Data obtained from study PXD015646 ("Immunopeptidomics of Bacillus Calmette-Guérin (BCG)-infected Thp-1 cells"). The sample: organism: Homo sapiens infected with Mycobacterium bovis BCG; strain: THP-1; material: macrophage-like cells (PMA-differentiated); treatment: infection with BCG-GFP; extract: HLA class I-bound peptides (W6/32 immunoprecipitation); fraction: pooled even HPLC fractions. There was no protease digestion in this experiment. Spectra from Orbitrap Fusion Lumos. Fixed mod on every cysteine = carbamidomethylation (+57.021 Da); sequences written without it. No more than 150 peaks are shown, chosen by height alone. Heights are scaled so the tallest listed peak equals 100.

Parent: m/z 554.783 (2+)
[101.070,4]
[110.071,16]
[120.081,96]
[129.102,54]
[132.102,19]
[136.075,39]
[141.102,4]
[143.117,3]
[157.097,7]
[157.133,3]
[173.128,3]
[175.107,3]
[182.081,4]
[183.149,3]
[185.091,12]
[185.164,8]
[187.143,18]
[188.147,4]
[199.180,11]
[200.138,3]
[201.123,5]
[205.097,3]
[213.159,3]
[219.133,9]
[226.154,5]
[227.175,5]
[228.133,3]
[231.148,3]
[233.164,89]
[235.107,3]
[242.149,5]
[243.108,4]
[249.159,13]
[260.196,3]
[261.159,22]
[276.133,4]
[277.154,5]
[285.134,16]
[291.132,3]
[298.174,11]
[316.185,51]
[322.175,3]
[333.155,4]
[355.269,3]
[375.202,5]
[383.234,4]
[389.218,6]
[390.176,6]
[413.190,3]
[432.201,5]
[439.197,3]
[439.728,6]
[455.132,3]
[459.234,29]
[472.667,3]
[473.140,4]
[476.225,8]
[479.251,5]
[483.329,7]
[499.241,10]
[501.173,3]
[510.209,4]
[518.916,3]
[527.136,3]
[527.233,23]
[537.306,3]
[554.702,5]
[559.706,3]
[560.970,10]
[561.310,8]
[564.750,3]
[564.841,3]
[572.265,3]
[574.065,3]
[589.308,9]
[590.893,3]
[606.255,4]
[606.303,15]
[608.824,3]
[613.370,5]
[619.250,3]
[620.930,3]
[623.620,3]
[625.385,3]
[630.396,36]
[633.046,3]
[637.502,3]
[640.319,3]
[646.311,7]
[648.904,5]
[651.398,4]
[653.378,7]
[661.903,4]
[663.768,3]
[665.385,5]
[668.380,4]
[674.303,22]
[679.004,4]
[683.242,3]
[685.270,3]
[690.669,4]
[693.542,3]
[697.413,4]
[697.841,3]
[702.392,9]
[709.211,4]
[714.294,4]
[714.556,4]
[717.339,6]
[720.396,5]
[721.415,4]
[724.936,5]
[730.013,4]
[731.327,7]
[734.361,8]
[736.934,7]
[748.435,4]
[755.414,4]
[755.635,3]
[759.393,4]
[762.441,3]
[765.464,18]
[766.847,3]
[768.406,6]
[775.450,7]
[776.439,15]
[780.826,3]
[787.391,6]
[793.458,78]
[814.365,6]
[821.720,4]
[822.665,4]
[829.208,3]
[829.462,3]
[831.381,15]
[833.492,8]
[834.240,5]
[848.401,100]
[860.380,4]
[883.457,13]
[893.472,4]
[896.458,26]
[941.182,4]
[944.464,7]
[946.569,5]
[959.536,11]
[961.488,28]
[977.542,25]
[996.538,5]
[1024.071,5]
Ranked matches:
1) FLNQFHFGV, 99%
Elemental formula: C55H73N13O12 | Theoretical neutral mass: 1107.5502 Da | Matched intensity: 34% | Bond coverage: 7 of 8 | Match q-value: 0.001 | Protein: V-type proton ATPase subunit d 1 (ATP6V0D1, P61421) | Location: 306-314 | Observed mass: 1107.551 Da | Order not shown by the fragments: G8-V9
Interpreted peaks: y2 175.107, y3 322.175, y4 459.234, y5 606.303, y6 734.361, y7 848.401, y8 961.488, b2 261.159, b3 375.202, b6 787.391, y2-H2O 157.097, y6-NH3 717.339, y7-NH3 831.381, y8-NH3 944.464, a2 233.164, a6 759.393, internal NQF 390.176, internal QFH 413.190, internal FHF 432.201, internal NQFH 527.233, Q immonium 101.070, H immonium 110.071, F immonium 120.081